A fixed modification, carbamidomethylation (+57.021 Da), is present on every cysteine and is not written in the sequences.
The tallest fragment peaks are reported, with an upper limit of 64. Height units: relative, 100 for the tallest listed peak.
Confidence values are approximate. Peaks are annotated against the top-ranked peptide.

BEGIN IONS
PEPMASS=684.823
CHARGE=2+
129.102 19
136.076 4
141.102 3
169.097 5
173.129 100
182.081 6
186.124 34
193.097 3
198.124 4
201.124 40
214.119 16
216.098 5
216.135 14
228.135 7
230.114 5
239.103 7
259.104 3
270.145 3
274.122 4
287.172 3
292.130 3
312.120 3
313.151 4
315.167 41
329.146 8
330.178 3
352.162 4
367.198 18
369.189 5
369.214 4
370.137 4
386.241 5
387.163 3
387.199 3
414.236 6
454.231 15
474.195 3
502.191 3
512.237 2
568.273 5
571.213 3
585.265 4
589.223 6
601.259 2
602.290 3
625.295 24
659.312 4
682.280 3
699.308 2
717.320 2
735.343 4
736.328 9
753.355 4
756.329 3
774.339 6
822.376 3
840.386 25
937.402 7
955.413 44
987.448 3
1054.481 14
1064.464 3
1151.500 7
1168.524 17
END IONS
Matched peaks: 182.081 [y1 +Y], 239.103 [y2 +G], 367.198 [y3 +K], 454.231 [y4 +S], 568.273 [y5 +N], 625.295 [y6 +G], 313.151 [y6++], 753.355 [y7 +Q], 840.386 [y8 +S], 955.413 [y9 +D], 1054.481 [y10 +V], 1168.524 [y11 +N], 201.124 [b2 +SL], 315.167 [b3 +N], 414.236 [b4 +V], 735.343 [y7-H2O], 736.328 [y7-NH3], 822.376 [y8-H2O], 937.402 [y9-H2O], 1151.500 [y11-NH3], 512.237 [b5-NH3], 173.129 [a2], 287.172 [a3], 386.241 [a4], 186.124 [internal-KG], 198.124 [internal-SK-H2O], 214.119 [internal-NV], 216.098 [internal-SQ], 216.135 [internal-SK], 228.135 [internal-LN], 259.104 [internal-GNS], 329.146 [internal-NVD], 330.178 [internal-NSK], 387.163 [internal-SQGN], 387.199 [internal-GNSK], 136.076 [imm. Y]
Match: SLNVDSQGNSKGY
Estimated confidence: near certain
PTMs: none; Molecular formula: C56H89N17O23; Monoisotopic mass: 1367.6317 Da; Matched intensity: 82%; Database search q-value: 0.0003; Source protein: Splicing factor U2AF 65 kDa subunit (uaf-1, P90978); Location: 321-333; Species: Caenorhabditis elegans; Residues the ladder does not order: S1-L2

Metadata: This sample is of Caenorhabditis elegans origin. Sample details: strain: syp-4::ha(ie29); gfp::cosa-1(meIs8); genotype: HA-tagged SYP-4, GFP-tagged COSA-1; material: meiotic nuclei from germline; time: young adult (48 hours after L1); medium: peptone-enriched nematode growth medium with E. coli OP50; treatment: bait: anti-HA antibody (SYP-4::HA); extract: anti-HA immunoprecipitation, in-gel digestion. Protein digestion was performed with chymotrypsin.